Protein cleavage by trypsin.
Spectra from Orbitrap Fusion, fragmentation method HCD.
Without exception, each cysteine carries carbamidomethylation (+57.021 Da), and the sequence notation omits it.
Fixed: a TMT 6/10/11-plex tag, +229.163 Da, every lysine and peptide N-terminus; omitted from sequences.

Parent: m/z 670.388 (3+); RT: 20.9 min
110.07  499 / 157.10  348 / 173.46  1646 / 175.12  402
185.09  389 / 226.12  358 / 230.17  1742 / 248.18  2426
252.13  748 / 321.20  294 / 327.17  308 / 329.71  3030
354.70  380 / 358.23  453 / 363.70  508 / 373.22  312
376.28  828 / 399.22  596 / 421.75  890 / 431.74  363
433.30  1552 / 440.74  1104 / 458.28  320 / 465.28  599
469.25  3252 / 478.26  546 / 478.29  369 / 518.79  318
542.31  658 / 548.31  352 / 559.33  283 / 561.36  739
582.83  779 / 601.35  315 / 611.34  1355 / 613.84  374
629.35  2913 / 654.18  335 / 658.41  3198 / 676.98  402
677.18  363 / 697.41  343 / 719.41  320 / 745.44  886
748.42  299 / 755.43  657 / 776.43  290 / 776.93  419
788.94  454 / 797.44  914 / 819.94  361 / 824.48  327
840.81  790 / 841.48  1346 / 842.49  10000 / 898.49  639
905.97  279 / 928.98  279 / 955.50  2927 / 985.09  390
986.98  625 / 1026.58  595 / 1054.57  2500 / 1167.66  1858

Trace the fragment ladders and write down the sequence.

Neutral precursor mass: 2008.142 Da, from m/z 670.388 at charge 3+.

We read the y series from the C-terminus, starting from water plus a proton (19.018):
y1 376.28: +357.26 = K(+229.16)
y2 433.30: +57.02 = G
y3 561.36: +128.06 = Q
y4 658.41: +97.05 = P
y5 745.44: +87.03 = S
y6 842.49: +97.05 = P
How far from the last y ion to MH+? 1166.66 = a gap that this step does not resolve

For the b series, read from the N-terminus and start from a proton (1.007):
b(n) 358.23: +357.22 = a gap that fits Q, or A + G, after taking off the terminal +229.16 (order open)
b(n) 542.31: +184.08 = a gap that fits P + S (order open)
b(n) 629.35: +87.04 = S
b(n) 797.44: +168.09 = a gap that fits A + P (order open)
b(n) 898.49: +101.05 = T
b(n) 955.50: +57.01 = G
b(n) 1054.57: +99.07 = V
b(n) 1167.66: +113.09 = L/I

Result: (357.22 Da)(184.08 Da)S(168.09 Da)TGVLPSPQGK, incomplete where a mass is shown. Mass does not tell L from I, so L stands for either.

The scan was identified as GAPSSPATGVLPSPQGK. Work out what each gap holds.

357.22 = (tmt)-GA (calculated 357.222)
184.08 = PS (calculated 184.085)
168.09 = PA (calculated 168.090)
Peptide mass: 2008.136 Da (calculated).

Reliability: 99%
Assigned peaks: 157.10 = int. GV; 185.09 = int. PS; 226.12 = int. PQ; 230.17 = whole tag; 321.20 = y4-17^2; 327.17 = int. PATG; 329.71 = y4^2; 358.23 = b2; 373.22 = y5^2; 376.28 = y1; 421.75 = y6^2; 433.30 = y2; 478.29 = y7^2; 542.31 = b4; 561.36 = y3; 601.35 = a5; 611.34 = b5-18; 629.35 = b5; 658.41 = y4; 745.44 = y5; 797.44 = b7; 824.48 = y6-18; 842.49 = y6; 898.49 = b8; 955.50 = b9; 1026.58 = a10; 1054.57 = b10; 1167.66 = b11